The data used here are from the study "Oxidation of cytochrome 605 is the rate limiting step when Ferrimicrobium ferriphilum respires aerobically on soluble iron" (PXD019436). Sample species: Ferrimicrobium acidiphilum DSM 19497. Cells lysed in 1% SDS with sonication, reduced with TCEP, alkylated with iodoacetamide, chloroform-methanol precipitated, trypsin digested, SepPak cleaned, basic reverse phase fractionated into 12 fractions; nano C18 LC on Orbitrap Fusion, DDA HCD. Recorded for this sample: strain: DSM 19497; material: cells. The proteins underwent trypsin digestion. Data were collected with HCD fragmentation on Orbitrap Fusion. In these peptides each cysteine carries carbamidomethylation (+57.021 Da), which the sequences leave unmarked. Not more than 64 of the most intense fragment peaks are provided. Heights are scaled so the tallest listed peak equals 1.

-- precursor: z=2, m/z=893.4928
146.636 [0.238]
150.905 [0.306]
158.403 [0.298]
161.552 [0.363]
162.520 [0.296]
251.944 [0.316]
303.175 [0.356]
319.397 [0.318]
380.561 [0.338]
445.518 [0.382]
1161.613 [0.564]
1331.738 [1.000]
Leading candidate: LGNAVGLDTPASLM[Oxidation]VLAK - uncertain, 60% / another sequence or form - uncertain, 40%
What each peak is: {"y11+": 1161.613, "y13+": 1331.738}